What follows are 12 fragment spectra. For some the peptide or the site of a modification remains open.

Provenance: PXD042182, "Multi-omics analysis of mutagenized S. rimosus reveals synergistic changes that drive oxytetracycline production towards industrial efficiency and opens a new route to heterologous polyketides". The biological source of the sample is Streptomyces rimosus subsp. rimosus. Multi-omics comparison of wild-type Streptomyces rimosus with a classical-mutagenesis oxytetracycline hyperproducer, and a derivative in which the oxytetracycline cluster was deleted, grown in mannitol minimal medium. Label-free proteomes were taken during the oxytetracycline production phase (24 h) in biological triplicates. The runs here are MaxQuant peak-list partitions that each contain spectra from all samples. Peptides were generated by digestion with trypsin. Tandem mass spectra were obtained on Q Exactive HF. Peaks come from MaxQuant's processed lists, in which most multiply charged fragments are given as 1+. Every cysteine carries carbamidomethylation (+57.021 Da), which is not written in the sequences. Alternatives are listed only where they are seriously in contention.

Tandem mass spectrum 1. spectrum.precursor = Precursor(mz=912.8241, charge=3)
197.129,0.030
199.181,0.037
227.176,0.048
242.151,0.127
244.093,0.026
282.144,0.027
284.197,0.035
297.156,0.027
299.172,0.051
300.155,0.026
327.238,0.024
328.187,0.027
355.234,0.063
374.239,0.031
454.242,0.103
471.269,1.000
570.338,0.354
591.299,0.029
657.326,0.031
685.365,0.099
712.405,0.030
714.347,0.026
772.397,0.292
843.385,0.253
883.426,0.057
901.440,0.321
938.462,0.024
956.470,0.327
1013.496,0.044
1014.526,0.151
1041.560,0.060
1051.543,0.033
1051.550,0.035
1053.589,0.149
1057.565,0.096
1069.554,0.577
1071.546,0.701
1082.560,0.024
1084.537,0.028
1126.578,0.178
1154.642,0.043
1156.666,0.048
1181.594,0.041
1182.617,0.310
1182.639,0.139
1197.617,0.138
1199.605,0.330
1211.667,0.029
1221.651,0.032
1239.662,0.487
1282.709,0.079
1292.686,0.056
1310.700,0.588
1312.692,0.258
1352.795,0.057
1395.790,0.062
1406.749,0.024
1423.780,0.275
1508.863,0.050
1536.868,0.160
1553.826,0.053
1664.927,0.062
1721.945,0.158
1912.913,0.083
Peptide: ELREEADILLGALLQGLESDVPAQR isolated at M+1 (99%)
Annotated peaks: 471.27 -> y4+, 1071.55 -> y10+, 1310.70 -> b12+, 1069.55 -> b9+, 1239.66 -> b11+, 570.34 -> y5+, 1199.61 -> y11+, 956.47 -> b8+, 901.44 -> y8+, 772.40 -> y7+, 1423.78 -> b13+, 1312.69 -> y12+, 843.39 -> b7+, 1536.87 -> b14+, 1721.95 -> b16+, 1014.53 -> y9+, 1182.64 -> b10+, 242.15 -> int. LQ, 454.24 -> y4-NH3+, 685.37 -> y6+, 1282.71 -> a12+, 355.23 -> int. LLQ, 1395.79 -> a13+, 1664.93 -> b15+, 1041.56 -> a9+, 883.43 -> y8-H2O+, 1292.69 -> b12-H2O+, 1553.83 -> y15+, 299.17 -> int. LQG, 227.18 -> int. IL, 1154.64 -> a10+, 1181.59 -> y11-H2O+, 199.18 -> int. IL-CO, 284.20 -> int. LLG, 1051.54 -> b9-H2O+, 1221.65 -> b11-H2O+, 657.33 -> b5+, 197.13 -> int. VP, 1211.67 -> a11+, 591.30 -> y11-H2O++, 297.16 -> int. PAQ, 300.16 -> int. ADI, 1406.75 -> b13-NH3+, 938.46 -> b8-H2O+

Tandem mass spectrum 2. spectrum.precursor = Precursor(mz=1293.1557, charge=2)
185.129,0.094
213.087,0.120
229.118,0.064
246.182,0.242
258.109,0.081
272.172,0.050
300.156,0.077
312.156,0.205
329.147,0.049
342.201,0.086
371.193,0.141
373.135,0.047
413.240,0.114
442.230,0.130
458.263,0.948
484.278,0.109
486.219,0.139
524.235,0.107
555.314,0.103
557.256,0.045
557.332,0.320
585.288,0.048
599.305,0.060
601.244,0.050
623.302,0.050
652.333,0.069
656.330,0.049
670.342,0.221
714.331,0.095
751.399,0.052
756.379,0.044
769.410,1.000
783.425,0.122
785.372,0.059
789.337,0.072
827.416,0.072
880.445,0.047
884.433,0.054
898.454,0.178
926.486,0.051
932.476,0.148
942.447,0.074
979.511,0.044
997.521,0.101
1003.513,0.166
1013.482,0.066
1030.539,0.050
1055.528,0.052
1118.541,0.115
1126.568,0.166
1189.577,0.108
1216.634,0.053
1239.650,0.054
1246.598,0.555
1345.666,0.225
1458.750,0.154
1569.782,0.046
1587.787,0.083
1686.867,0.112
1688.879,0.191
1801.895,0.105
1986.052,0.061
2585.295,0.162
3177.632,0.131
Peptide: AILDAADLDVELVGADAYPDVPDVK isolated at M+1 (99%)
Annotated peaks: 769.41 -> y7+, 458.26 -> y4+, 1246.60 -> y12+, 557.33 -> y5+, 246.18 -> y2+, 1345.67 -> y13+, 670.34 -> b7+, 312.16 -> int. PDV, 898.45 -> b9+, 1126.57 -> b11+, 1003.51 -> y9+, 1458.75 -> y14+, 932.48 -> y8+, 371.19 -> int. LDAA, 783.43 -> b8+, 213.09 -> int. PD, 1118.54 -> y10+, 413.24 -> b4+, 1686.87 -> y16+, 484.28 -> b5+, 1189.58 -> y11+, 524.24 -> int. PDVPD, 1801.90 -> y17+, 555.31 -> b6+, 997.52 -> b10+, 185.13 -> b2+, 342.20 -> int. ILD, 1587.79 -> y15+, 258.11 -> int. DAA, 300.16 -> int. LDA, 652.33 -> b7-H2O+, 229.12 -> int. LD, 1239.65 -> b12+, 751.40 -> y7-H2O+, 623.30 -> int. PDVPDV, 373.14 -> int. DAAD, 880.45 -> b9-H2O+, 1569.78 -> y15-H2O+, 979.51 -> b10-H2O+

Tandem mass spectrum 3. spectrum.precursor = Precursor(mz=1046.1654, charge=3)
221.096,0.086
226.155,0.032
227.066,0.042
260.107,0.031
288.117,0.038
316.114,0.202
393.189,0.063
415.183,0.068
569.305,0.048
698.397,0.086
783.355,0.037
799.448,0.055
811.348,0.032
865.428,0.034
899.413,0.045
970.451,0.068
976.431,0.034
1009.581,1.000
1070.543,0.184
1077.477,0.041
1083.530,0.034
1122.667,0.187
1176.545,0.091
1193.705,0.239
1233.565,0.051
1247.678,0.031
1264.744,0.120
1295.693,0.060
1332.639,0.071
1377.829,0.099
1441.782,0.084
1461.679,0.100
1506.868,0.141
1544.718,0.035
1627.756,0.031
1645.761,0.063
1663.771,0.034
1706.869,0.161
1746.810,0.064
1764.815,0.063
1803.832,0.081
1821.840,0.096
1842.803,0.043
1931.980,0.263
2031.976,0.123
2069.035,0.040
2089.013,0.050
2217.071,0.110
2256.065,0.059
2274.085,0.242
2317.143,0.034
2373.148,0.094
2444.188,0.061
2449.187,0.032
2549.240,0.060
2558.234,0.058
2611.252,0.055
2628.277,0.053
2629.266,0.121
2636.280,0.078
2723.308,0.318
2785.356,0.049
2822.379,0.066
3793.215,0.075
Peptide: TPGHPEYGHTVGVETTTGPLGQGVANAVGMAM (99%)
Annotated peaks: 2274.09 -> b23+, 2031.98 -> b20+, 2629.27 -> b27+, 2217.07 -> b22+, 1461.68 -> b14+, 1821.84 -> b18+, 2373.15 -> b24+, 1176.55 -> b11+, 221.10 -> y2+, 1803.83 -> b18-H2O+, 1332.64 -> b13+, 1746.81 -> b17-H2O+, 393.19 -> b4+, 1764.82 -> b17+, 1645.76 -> b16-H2O+, 2444.19 -> b25+, 2256.07 -> b23-H2O+, 2558.23 -> b26+, 2611.25 -> b27-H2O+, 1233.57 -> b12+, 2089.01 -> b21+, 2785.36 -> b29+, 1077.48 -> b10+, 1544.72 -> b15-H2O+, 1663.77 -> b16+, 976.43 -> b9+, 260.11 -> int. GMA

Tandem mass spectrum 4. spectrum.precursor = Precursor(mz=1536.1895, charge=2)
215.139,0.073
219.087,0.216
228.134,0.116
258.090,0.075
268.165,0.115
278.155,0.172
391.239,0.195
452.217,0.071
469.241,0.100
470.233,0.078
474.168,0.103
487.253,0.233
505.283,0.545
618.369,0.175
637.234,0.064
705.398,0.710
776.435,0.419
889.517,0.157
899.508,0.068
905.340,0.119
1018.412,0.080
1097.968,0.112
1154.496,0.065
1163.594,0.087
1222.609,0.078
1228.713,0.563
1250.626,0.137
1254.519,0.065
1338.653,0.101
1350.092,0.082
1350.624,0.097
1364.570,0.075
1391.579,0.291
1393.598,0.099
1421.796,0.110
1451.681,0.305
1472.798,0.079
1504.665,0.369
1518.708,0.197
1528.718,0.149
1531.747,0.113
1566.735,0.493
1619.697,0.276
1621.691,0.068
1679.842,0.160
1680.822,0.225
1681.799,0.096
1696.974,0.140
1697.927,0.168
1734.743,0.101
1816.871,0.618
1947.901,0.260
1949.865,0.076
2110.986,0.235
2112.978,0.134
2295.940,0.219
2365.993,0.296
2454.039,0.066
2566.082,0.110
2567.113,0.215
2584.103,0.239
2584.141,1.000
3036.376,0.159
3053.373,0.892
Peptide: ITASNPCSEYMHLDNSSCNLASLNLMK isolated at M+1 (99%)
Annotated peaks: 2584.14 -> y22+, 705.40 -> y6+, 1816.87 -> y16+, 505.28 -> y4+, 1566.74 -> y14+, 776.44 -> y7+, 1504.67 -> b13+, 2365.99 -> b21+, 1391.58 -> b12+, 1619.70 -> b14+, 1947.90 -> y17+, 2110.99 -> y18+, 487.25 -> b5+, 2567.11 -> y22-NH3+, 391.24 -> y3+, 618.37 -> y5+, 278.16 -> y2+, 889.52 -> y8+, 1250.63 -> y11+, 228.13 -> int. NL, 268.17 -> b3-H2O+, 2566.08 -> b23+, 474.17 -> int. PCSE, 469.24 -> b5-H2O+, 1163.59 -> y10+, 470.23 -> b5-NH3+, 258.09 -> int. PC, 215.14 -> b2+, 1254.52 -> b11+, 637.23 -> int. PCSEY

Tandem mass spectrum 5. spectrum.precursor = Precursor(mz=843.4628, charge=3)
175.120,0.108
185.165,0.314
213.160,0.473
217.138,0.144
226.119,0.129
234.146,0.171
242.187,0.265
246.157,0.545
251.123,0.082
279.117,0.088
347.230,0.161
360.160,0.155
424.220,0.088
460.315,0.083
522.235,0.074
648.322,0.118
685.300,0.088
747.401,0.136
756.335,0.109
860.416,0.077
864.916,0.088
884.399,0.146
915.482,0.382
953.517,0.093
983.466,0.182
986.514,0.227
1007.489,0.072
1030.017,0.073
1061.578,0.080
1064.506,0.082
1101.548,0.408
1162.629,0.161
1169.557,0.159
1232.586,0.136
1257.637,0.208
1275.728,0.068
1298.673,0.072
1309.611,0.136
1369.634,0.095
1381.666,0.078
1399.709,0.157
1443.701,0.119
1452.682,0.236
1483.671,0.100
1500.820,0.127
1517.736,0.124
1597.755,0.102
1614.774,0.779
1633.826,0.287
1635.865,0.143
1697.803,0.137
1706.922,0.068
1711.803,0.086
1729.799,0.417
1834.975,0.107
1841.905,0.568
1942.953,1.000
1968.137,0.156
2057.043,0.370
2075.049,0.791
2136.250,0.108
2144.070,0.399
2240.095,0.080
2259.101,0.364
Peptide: VIIKPGSVTPHTEFEAQAYILSK (99%)
Annotated peaks: 2075.05 -> y19+, 213.16 -> b2+, 2057.04 -> y19-H2O+, 185.17 -> a2+, 1633.83 -> y14+, 234.15 -> y2+, 347.23 -> y3+, 1399.71 -> y12+, 1635.87 -> b15+, 1834.98 -> b17+, 953.52 -> b18++, 460.32 -> y4+, 1298.67 -> y11+, 1706.92 -> b16+

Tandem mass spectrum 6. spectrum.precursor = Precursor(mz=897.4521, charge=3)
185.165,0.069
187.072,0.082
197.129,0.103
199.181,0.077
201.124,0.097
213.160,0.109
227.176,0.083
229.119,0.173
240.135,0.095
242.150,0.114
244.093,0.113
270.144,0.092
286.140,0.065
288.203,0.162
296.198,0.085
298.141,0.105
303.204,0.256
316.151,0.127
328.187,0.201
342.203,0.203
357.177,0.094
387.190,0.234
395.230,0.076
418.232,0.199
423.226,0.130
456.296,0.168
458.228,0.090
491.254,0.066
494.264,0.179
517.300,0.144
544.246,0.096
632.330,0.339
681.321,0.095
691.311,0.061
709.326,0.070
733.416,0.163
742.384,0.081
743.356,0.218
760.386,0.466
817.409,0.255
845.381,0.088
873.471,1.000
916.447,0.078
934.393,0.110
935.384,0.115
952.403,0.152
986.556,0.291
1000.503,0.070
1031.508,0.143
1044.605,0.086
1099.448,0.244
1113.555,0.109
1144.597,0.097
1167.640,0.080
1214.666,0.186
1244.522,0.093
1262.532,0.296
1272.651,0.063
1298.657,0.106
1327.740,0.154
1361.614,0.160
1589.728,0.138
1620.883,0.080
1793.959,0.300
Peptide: EGVEFFNEFYVLDLLLQDVDGVK isolated at M+2 (99%)
Annotated peaks: 873.47 -> y8+, 760.39 -> y7+, 632.33 -> y6+, 1262.53 -> b10+, 986.56 -> y9+, 303.20 -> y3+, 743.36 -> y7-NH3+, 342.20 -> int. LDL, 328.19 -> int. VLD, 418.23 -> y4+, 1214.67 -> y11+, 229.12 -> int. VE, 1361.61 -> b11+, 1327.74 -> y12+, 952.40 -> b8+, 517.30 -> y5+, 1589.73 -> b13+, 935.38 -> b8-NH3+, 242.15 -> int. LQ, 244.09 -> int. NE, 934.39 -> b8-H2O+, 213.16 -> int. VL, 201.12 -> int. VE-CO, 544.25 -> b5-H2O+, 357.18 -> int. LQD, 1244.52 -> b10-H2O+, 227.18 -> int. LL, 187.07 -> b2+, 742.38 -> y7-H2O+, 199.18 -> int. LL-CO, 709.33 -> b6+, 185.17 -> int. VL-CO, 491.25 -> int. YVLD, 286.14 -> b3+, 691.31 -> b6-H2O+

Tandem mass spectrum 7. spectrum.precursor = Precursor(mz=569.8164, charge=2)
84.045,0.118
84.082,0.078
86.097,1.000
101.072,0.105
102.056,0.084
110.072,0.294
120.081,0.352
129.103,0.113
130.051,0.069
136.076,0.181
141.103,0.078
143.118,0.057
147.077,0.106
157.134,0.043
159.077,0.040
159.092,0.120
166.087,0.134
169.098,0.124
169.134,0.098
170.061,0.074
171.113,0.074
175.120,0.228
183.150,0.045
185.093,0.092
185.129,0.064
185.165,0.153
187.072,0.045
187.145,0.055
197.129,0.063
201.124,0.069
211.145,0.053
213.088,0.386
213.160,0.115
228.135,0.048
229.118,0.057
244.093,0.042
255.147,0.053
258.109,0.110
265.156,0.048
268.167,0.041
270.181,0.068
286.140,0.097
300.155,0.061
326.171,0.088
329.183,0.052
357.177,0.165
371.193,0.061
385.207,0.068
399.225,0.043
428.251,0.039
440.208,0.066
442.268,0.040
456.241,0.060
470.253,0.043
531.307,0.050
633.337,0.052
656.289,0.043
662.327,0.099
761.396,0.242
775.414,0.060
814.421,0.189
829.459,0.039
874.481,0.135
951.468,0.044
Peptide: VPAHIDQIVF (75%)
Annotated peaks: 86.10 -> L/I immonium, 120.08 -> F immonium, 110.07 -> H immonium, 761.40 -> b7+, 357.18 -> int. IDQ, 874.48 -> b8+, 166.09 -> y1+, 84.05 -> Q-NH3 immonium, 101.07 -> Q immonium, 662.33 -> int. PAHIDQ, 169.13 -> a2+, 197.13 -> b2+, 633.34 -> b6+, 265.16 -> y2+, 268.17 -> b3+

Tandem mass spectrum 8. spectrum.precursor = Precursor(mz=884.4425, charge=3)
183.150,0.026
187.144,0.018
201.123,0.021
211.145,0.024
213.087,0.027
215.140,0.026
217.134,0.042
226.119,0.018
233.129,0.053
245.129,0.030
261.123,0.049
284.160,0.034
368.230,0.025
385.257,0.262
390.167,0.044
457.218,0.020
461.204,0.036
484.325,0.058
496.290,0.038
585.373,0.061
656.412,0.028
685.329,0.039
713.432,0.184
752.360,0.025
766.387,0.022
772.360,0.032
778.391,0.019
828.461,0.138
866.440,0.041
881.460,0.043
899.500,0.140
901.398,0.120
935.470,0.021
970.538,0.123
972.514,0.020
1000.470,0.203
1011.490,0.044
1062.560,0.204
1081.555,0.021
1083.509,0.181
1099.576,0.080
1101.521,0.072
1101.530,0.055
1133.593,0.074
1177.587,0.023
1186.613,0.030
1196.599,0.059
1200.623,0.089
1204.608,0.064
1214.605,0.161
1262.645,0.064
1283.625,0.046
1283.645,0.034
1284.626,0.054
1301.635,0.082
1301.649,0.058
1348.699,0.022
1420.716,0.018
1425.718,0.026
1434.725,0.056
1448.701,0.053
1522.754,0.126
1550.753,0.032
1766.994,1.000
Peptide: RGQDVESEVTLSFTEAADGATVPLR isolated at M+3 (99%)
Annotated peaks: 385.26 -> y3+, 1000.47 -> b9+, 713.43 -> y7+, 1083.51 -> b10-H2O+, 1214.61 -> b11+, 899.50 -> y9+, 828.46 -> y8+, 970.54 -> y10+, 901.40 -> b8+, 1200.62 -> y12+, 1301.64 -> b12+, 1099.58 -> y11+, 1101.52 -> b10+, 585.37 -> y5+, 1196.60 -> b11-H2O+, 484.33 -> y4+, 1434.73 -> y14+, 1284.63 -> b12-H2O+ isotope, 1448.70 -> b13+, 1283.63 -> b12-H2O+, 685.33 -> b6+, 772.36 -> b7+, 1186.61 -> a11+, 656.41 -> y6+, 183.15 -> int. PL-CO, 215.14 -> int. TL, 368.23 -> y3-NH3+, 211.15 -> int. PL, 201.12 -> int. VT, 457.22 -> b4+, 187.14 -> int. TL-CO, 1420.72 -> a13+

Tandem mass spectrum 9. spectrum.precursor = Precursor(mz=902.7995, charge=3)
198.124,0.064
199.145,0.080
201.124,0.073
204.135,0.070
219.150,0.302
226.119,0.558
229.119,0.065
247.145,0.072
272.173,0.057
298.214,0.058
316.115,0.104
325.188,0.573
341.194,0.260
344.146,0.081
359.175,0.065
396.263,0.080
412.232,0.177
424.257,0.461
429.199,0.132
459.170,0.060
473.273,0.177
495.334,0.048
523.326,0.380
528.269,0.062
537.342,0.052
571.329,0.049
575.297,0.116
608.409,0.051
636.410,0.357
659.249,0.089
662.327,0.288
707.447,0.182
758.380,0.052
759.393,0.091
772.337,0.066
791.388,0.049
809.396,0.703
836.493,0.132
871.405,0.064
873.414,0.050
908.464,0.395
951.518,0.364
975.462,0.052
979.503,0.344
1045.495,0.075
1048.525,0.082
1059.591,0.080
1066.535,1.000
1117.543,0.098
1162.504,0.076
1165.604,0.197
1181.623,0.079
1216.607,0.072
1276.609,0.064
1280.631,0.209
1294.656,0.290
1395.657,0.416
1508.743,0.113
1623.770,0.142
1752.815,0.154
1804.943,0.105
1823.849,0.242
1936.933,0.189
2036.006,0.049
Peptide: FVPQVVVLAEDIDDVSAVFSYAHGK isolated at M+1 (99%)
Annotated peaks: 1066.54 -> y10+, 809.40 -> y7+, 325.19 -> int. VPQ, 226.12 -> int. PQ, 424.26 -> int. VPQV, 1395.66 -> y13+, 908.46 -> y8+, 523.33 -> int. PQVVV, 636.41 -> int. PQVVVL, 979.50 -> y9+, 219.15 -> a2+, 662.33 -> y6+, 341.19 -> y3+, 1823.85 -> y17+, 1280.63 -> y12+, 1165.60 -> y11+, 1936.93 -> y18+, 412.23 -> y4+, 1752.82 -> y16+, 1623.77 -> y15+, 429.20 -> int. LAED, 575.30 -> y5+, 1508.74 -> y14+, 316.12 -> int. AED, 1048.53 -> y10-H2O+, 344.15 -> int. DID, 199.15 -> int. VV, 201.12 -> int. DI-CO, 247.15 -> b2+, 204.14 -> y2+, 229.12 -> int. DI, 198.12 -> int. PQ-CO, 298.21 -> int. VVV, 791.39 -> y7-H2O+, 571.33 -> b5+, 2036.01 -> y19+

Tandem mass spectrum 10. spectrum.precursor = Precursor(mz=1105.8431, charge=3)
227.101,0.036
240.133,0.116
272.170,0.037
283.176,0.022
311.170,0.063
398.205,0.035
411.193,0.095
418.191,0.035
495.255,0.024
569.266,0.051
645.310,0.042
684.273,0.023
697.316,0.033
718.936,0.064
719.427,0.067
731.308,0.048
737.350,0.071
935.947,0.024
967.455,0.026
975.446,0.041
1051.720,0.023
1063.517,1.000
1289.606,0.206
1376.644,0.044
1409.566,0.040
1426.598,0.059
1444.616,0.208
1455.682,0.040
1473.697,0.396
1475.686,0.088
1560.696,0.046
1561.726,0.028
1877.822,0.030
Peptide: TTQSPSESPADSGAGAPAAASPSPEPPTAQGTPTHG isolated at M+1 (90%)
Annotated peaks: 1063.52 -> y11+, 1473.70 -> y15+, 1444.62 -> b16+, 1289.61 -> y13+, 240.13 -> int. APA, 411.19 -> y4+, 737.35 -> y15++, 311.17 -> int. APAA, 1426.60 -> b16-H2O+, 569.27 -> y6+, 731.31 -> b7+, 1376.64 -> y14+, 645.31 -> y13++, 1455.68 -> y15-H2O+, 227.10 -> int. PE, 418.19 -> b4+, 398.21 -> int. PTAQ, 697.32 -> y7+, 935.95 -> y20++, 495.26 -> int. PPTAQ

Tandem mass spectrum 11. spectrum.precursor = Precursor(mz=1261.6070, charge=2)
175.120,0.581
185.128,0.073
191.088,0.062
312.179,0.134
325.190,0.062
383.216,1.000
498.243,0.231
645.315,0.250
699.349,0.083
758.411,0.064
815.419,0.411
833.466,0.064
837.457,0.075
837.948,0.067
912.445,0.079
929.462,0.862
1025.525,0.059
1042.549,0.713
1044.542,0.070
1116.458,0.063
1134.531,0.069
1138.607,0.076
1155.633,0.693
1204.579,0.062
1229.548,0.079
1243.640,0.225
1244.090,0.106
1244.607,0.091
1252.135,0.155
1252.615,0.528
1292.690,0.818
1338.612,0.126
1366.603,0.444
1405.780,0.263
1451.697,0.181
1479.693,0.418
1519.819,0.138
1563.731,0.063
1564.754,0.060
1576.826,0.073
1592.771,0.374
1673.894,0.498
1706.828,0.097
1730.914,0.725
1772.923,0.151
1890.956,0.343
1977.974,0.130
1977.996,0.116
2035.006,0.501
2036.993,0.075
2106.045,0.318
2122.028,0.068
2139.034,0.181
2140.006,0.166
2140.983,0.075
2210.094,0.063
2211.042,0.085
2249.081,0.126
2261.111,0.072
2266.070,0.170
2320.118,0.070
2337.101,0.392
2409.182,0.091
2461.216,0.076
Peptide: LAACAGSCGPGNLHLINGLFDAHR isolated at M+1 (90%)
Annotated peaks: 383.22 -> y3+, 929.46 -> y8+, 1292.69 -> y11+, 1730.91 -> y16+, 1042.55 -> y9+, 1155.63 -> y10+, 175.12 -> y1+, 1252.62 -> precursor-NH3++, 2035.01 -> y19+, 1673.89 -> y15+, 1366.60 -> b14+, 1479.69 -> b15+, 815.42 -> y7+, 2337.10 -> y22+, 1592.77 -> b16+, 1890.96 -> y17+, 2106.05 -> y20+, 1405.78 -> y12+, 645.32 -> y5+, 498.24 -> y4+, 2139.03 -> b21+, 1451.70 -> a15+, 2266.07 -> y21+, 1519.82 -> y13+, 312.18 -> y2+, 1977.97 -> y18+, 1338.61 -> a14+, 1706.83 -> b17+, 912.45 -> y8-NH3+, 1229.55 -> b13+, 1138.61 -> y10-NH3+, 837.46 -> y15++, 185.13 -> b2+, 1576.83 -> y14+, 1116.46 -> b12+, 1204.58 -> y23++, 1025.53 -> y9-NH3+

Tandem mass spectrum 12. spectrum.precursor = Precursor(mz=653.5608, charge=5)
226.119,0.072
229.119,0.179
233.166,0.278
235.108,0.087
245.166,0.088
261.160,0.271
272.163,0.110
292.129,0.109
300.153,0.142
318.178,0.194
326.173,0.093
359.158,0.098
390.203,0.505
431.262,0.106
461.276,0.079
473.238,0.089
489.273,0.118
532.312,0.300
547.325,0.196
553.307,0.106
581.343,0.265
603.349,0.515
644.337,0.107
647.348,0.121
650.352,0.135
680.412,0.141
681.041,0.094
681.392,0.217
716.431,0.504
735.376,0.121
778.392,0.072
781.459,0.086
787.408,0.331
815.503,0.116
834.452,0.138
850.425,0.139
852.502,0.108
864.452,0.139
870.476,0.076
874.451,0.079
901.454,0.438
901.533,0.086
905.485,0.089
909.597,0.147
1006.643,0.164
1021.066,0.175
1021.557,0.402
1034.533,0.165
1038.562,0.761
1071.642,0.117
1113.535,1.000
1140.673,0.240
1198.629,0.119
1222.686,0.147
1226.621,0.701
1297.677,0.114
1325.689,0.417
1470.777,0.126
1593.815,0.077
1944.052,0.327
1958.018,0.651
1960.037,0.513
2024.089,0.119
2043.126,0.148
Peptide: KQGPGLVTAADIAPPAGVEVHNPDLVLATLNGK isolated at M+1 (70%); or KQGPGLVTAADIAPPAGVEVHN(+0.98)PDLVLATLNGK (20%)
Either deamidation, or the instrument picked a heavier isotope.
Annotated peaks for the leading candidate: 1038.56 -> b11+, 603.35 -> y6+, 716.43 -> y7+, 1944.05 -> y19+, 532.31 -> y5+, 581.34 -> b6+, 1140.67 -> y11+, 318.18 -> y3+, 1021.07 -> y20++, 1222.69 -> b13+, 680.41 -> b7+, 2024.09 -> y20-NH3+, 815.50 -> y8+, 272.16 -> int. VTA, 852.50 -> b9+, 431.26 -> y4+, 359.16 -> int. TAAD, 681.04 -> y20+++, 326.17 -> int. PDL, 781.46 -> b8+, 226.12 -> b5-NH3++